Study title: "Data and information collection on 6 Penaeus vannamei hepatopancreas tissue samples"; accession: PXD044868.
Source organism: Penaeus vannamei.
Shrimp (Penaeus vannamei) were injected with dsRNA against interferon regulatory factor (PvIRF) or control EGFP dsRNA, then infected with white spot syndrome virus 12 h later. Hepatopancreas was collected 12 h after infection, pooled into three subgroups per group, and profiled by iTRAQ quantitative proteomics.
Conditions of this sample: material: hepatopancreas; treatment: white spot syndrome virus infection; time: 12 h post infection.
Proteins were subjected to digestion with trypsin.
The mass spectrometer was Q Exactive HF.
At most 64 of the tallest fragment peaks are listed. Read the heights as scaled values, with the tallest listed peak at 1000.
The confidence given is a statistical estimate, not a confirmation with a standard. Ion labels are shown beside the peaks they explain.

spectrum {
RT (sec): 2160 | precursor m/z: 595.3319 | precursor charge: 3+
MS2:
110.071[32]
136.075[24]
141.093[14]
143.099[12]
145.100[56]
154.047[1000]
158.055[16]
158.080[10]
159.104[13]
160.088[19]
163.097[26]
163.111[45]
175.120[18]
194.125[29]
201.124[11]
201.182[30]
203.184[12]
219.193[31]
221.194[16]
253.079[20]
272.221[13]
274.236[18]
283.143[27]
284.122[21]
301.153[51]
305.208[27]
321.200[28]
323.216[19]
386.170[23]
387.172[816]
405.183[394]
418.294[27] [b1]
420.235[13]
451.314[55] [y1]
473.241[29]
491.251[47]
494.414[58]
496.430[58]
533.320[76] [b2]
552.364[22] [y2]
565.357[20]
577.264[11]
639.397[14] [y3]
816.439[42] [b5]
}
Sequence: [iTRAQ8plex]-LDPADLDTSTK[iTRAQ8plex] (90%)
Chemical formula: C63[13C]14H130N18[15N]2O27; Precursor error: -4.8 ppm; From protein: Poly [ADP-ribose] polymerase (C7M84_017743, A0A3R7SK19); Species: Penaeus vannamei; Order taken from the database: P3-D5, L6-T8